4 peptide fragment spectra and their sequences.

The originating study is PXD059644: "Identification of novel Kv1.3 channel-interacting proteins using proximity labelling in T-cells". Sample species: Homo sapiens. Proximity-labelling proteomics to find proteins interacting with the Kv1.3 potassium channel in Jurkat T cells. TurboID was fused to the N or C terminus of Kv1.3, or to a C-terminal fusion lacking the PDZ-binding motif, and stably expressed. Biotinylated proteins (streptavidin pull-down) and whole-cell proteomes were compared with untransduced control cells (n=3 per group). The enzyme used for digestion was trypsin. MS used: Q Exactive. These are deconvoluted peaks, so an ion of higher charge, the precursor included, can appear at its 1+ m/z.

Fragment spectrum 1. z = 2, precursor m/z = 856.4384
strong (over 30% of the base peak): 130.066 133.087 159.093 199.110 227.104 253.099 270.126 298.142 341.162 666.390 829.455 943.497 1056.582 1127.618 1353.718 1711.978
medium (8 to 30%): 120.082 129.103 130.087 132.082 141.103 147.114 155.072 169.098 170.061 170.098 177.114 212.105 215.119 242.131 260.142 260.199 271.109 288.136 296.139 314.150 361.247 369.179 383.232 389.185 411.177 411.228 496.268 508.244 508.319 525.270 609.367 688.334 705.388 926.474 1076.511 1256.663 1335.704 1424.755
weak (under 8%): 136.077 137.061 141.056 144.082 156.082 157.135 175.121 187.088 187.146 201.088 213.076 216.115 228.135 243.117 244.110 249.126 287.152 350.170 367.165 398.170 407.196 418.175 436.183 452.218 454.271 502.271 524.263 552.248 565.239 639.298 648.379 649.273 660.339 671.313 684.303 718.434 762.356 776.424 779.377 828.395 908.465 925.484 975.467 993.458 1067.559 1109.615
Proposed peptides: {"WTAPEAINYGTFTIK": "99%"}
Modifications: none; Share of listed intensity explained: 66%; Neutral mass: 1710.862 Da
Interpreted peaks: immonium F 120.082 | y1-H2O+ 129.103 | y1-NH3+ 130.087 | immonium Y 136.077 | int AP-CO 141.103 | y1+ 147.114 | immonium W 159.093 | int AP 169.098 | int PE-CO 199.110 | int EA 201.088 | int PE 227.104 | int IN 228.135 | int TF 249.126 | a2+ 260.142 | y2+ 260.199 | b2-H2O+ 270.126 | b2+ 288.136 | int APE 298.142 | b3-H2O+ 341.162 | y3+ 361.247 | int APEA 369.179 | int GTFT 407.196 | int PEAI 411.228 | int NYGT 436.183 | y4+ 508.319 | int PEAIN 525.270 | y5+ 609.367 | y6-H2O+ 648.379 | y6+ 666.390 | int PEAINY 688.334 | y7+ 829.455 | y8-H2O+ 925.484 | y8-NH3+ 926.474 | y8+ 943.497 | y9+ 1056.582 | y10-H2O+ 1109.615 | y10+ 1127.618 | y11+ 1256.663 | y12-H2O+ 1335.704 | y12+ 1353.718 | y13+ 1424.755

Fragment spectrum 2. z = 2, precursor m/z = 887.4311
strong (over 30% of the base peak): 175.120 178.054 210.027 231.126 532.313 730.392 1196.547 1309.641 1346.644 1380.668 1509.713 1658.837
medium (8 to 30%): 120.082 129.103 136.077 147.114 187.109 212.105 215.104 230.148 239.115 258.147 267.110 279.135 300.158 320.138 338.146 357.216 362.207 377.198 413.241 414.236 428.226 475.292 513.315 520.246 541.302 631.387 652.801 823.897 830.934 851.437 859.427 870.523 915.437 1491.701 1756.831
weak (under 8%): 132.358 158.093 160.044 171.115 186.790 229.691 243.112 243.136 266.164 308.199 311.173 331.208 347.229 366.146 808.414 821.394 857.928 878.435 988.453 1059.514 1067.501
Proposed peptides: {"DVGRPNFEEGGPTSVGR": "99%"}
Modifications: none; Share of listed intensity explained: 28%; Neutral mass: 1772.848 Da
Interpreted peaks: immonium F 120.082 | y1-NH3+ 158.093 | y1+ 175.120 | a2+ 187.109 | int GGP 212.105 | b2+ 215.104 | y3+ 331.208 | b4+ 428.226 | y8+ 730.392 | y16-NH3++ 821.394 | y9+ 859.427 | precursor-H2O++ 878.435 | b8+ 915.437 | y13+ 1346.644 | y16+ 1658.837

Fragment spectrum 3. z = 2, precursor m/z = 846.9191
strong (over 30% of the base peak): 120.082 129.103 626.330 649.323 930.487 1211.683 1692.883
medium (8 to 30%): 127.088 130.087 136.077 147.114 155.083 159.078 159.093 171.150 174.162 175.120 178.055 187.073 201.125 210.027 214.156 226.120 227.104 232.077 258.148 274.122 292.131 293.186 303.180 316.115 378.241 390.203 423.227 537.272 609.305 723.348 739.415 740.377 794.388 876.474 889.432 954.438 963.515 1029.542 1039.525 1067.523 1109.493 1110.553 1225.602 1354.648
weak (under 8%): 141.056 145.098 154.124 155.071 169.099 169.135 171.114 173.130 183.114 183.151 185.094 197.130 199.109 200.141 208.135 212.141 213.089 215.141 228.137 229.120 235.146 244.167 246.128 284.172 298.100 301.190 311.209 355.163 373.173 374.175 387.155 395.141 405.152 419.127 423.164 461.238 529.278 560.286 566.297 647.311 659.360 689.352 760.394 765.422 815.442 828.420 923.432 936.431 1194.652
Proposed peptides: {"GPALEDFSHLPPEQR": "99%"}
Modifications: none; Share of listed intensity explained: 31%; Neutral mass: 1691.824 Da
Interpreted peaks: immonium F 120.082 | a2+ 127.088 | b2+ 155.083 | y1+ 175.120 | b3+ 226.120 | y2+ 303.180 | int PEQ 355.163 | y4+ 529.278 | y5-NH3+ 609.305 | y5+ 626.330 | y6+ 739.415 | y7+ 876.474 | b9-H2O+ 936.431 | b9+ 954.438 | y8+ 963.515 | a10+ 1039.525 | b10+ 1067.523 | y10+ 1225.602 | y11+ 1354.648

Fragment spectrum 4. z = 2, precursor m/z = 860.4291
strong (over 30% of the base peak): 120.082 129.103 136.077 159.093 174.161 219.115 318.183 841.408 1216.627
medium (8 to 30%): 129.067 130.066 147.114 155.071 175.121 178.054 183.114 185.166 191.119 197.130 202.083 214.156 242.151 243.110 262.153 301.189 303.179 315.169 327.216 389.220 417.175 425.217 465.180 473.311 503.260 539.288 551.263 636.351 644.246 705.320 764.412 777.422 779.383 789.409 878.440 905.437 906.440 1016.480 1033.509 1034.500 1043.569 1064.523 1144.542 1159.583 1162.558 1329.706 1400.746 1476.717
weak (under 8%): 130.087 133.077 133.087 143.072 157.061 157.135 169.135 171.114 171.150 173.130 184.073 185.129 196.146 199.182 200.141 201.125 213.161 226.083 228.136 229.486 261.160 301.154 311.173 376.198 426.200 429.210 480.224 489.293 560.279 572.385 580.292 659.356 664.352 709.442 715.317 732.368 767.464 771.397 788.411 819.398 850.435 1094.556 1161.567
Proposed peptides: {"KAAMRETWLSENQR": "90%"}
Modifications: none; Share of listed intensity explained: 10%; Neutral mass: 1718.844 Da
Interpreted peaks: immonium W 159.093 | y1+ 175.121 | b2-NH3+ 183.114 | b2+ 200.141 | y2+ 303.179 | b7-NH3+ 771.397 | b7+ 788.411 | y8-NH3+ 1016.480 | y8+ 1033.509 | y9-H2O+ 1144.542 | y9+ 1162.558